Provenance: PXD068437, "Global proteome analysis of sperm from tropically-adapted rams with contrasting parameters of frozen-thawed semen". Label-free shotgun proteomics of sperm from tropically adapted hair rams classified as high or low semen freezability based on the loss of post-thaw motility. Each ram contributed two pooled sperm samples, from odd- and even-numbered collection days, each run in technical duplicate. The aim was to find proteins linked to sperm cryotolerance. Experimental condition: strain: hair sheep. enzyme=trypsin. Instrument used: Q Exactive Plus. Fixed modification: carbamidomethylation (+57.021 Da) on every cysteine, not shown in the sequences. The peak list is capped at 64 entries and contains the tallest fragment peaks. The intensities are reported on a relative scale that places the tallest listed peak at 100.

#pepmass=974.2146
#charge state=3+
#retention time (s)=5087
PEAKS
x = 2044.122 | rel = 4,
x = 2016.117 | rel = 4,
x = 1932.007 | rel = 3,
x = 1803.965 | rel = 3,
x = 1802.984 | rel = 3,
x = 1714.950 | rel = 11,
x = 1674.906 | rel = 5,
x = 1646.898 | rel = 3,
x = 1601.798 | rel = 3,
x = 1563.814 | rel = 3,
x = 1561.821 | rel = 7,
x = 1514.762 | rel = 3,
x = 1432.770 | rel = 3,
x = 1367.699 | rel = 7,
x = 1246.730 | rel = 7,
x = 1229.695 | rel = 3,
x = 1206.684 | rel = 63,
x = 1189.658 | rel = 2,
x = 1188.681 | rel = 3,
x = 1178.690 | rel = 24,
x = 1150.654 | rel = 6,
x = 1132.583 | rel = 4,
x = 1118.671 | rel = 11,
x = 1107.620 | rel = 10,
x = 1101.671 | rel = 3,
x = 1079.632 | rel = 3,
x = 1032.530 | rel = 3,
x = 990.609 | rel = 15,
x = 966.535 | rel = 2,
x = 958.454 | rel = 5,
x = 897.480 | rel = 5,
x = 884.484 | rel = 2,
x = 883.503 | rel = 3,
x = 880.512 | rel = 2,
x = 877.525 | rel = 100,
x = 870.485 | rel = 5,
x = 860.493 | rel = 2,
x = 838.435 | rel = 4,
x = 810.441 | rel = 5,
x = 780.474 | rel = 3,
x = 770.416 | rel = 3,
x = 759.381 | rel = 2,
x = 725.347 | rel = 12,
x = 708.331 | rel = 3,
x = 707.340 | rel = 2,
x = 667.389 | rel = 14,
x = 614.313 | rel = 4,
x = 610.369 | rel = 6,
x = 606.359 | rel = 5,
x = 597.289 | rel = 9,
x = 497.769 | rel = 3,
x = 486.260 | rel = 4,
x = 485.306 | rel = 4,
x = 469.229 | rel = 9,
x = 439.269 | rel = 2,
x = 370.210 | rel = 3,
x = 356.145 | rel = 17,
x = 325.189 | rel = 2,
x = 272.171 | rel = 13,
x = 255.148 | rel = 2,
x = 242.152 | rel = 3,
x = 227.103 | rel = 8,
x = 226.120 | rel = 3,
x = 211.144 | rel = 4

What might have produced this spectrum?
ELSRPQVSPLVPEELQQIPLGPQIPR
Probability correct: 0.99
Next best: none in contention

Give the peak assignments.
y8 = 877.525, b11 = 1206.684, a11 = 1178.690, int. PEE = 356.145, y9 = 990.609, y6 = 667.389, y2 = 272.171, int. PEELQQ = 725.347, y15 = 1714.950, y10 = 1118.671, b10 = 1107.620, int. PEEL = 469.229, int. PEELQ = 597.289, int. PE = 227.103, y11 = 1246.730, b14 = 1561.821, y5 = 610.369, b15 = 1674.906, b8 = 897.480, int. PLGPQI = 606.359, b7 = 810.441, a18 = 2016.117, int. PL = 211.144, b18 = 2044.122, y7 = 780.474, b16 = 1802.984, b11-H2O = 1188.681, b13 = 1432.770, int. PQ = 226.120, int. LQ = 242.152, y11-NH3 = 1229.695, int. LQQ = 370.210, b9^2 = 497.769, y8-NH3 = 860.493, y8^2 = 439.269, int. PQV = 325.189, b11-NH3 = 1189.658, y2-NH3 = 255.148